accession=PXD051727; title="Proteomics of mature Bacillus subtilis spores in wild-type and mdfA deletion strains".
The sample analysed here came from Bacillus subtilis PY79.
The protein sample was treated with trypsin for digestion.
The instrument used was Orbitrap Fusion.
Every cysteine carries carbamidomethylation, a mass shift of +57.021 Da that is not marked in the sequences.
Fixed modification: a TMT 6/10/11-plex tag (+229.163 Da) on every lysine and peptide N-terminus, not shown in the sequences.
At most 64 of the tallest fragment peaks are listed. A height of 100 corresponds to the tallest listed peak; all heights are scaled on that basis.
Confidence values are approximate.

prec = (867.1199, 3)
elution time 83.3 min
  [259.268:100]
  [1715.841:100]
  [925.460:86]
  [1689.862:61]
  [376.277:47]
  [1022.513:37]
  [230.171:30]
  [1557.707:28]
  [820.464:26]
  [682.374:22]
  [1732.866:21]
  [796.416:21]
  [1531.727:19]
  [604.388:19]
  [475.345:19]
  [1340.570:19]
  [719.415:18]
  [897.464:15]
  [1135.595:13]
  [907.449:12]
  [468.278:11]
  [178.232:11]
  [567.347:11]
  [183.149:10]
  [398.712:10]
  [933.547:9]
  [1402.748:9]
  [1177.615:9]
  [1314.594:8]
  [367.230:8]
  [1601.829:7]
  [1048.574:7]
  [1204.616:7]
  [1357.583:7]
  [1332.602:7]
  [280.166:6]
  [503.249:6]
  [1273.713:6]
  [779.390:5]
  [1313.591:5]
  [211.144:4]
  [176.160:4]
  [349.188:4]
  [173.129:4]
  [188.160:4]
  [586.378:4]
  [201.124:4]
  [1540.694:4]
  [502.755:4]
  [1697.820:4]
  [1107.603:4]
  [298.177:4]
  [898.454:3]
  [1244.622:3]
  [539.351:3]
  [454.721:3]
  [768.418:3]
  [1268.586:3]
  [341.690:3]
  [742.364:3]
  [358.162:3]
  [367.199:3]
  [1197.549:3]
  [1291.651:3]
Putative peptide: HTVDNEPLSSLEDLTDEVK
Probability correct: 0.99
Other contenders: -
Precursor mass error: -2.0 ppm
Explained intensity: 53%
Bond coverage: 16 of 18
Protein match: Iron-sulfur cluster assembly protein SufD (sufD, O32165)
Order not fixed by the main ion series: S9-L11
Peak annotations: 376.277 y1, 475.345 y2, 604.388 y3, 719.415 y4, 820.464 y5, 933.547 y6, 1048.574 y7, 1177.615 y8, 367.230 b1, 468.278 b2, 567.347 b3, 682.374 b4, 341.690 b4++, 796.416 b5, 398.712 b5++, 925.460 b6, 1022.513 b7, 1135.595 b8, 586.378 y3-H2O, 779.390 b5-NH3, 907.449 b6-H2O, 454.721 b6-NH3++, 502.755 b7-H2O++, 503.249 b7-NH3++, 1204.616 b9-H2O, 1291.651 b10-H2O, 539.351 a3, 768.418 a5, 897.464 a6, 1107.603 a8, 173.129 internal TV-CO, 183.149 internal PL-CO, 201.124 internal TV, 211.144 internal PL, 280.166 internal PLS-H2O, 298.177 internal PLS, 358.162 internal LED, 230.171 intact tag